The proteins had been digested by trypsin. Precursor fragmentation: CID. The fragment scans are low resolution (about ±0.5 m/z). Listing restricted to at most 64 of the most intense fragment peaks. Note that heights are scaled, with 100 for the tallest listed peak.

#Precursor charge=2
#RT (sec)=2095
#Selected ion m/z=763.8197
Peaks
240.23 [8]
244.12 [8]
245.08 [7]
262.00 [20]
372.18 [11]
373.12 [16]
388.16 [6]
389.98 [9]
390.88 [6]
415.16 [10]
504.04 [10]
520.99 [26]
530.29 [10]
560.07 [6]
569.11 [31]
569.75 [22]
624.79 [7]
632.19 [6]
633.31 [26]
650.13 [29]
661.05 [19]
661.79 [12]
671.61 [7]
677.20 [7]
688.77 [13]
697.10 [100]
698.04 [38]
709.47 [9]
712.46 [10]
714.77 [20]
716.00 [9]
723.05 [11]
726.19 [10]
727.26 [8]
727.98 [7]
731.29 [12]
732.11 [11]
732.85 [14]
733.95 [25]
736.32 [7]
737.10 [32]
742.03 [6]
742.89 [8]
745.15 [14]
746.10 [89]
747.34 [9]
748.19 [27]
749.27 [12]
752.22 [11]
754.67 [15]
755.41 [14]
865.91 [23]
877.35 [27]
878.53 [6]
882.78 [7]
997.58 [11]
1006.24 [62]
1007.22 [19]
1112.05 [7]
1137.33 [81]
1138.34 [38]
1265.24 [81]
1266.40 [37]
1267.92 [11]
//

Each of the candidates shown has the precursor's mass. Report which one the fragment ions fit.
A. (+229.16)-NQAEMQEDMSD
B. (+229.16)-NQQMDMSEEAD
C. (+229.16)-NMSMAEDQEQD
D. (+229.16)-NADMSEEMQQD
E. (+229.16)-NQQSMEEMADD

Choice D ((+229.16)-NADMSEEMQQD). Per candidate, the matched b and y ions number 0 for A, 1 for B, 3 for C, 15 for D and 1 for E.

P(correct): 0.99
Marked peaks: 262.00 = y(2) +QD, 389.98 = y(3) +Q, 520.99 = y(4) +M, 650.13 = y(5) +E, 865.91 = y(7) +SE, 1112.05 = y(9) +DM, 415.16 = b(2) +(+229.16)-NA, 530.29 = b(3) +D, 661.05 = b(4) +M, 748.19 = b(5) +S, 877.35 = b(6) +E, 1006.24 = b(7) +E, 1137.33 = b(8) +M, 1265.24 = b(9) +Q, 244.12 = y(2)-H2O, 504.04 = y(4)-NH3, 632.19 = y(5)-H2O, 731.29 = b(5)-NH3, 633.31 = a(4), 754.67 = parent-H2O++, 749.27 = b(5) iso1, 878.53 = b(6) iso1, 1007.22 = b(7) iso1, 1138.34 = b(8) iso1, 1266.40 = b(9) iso1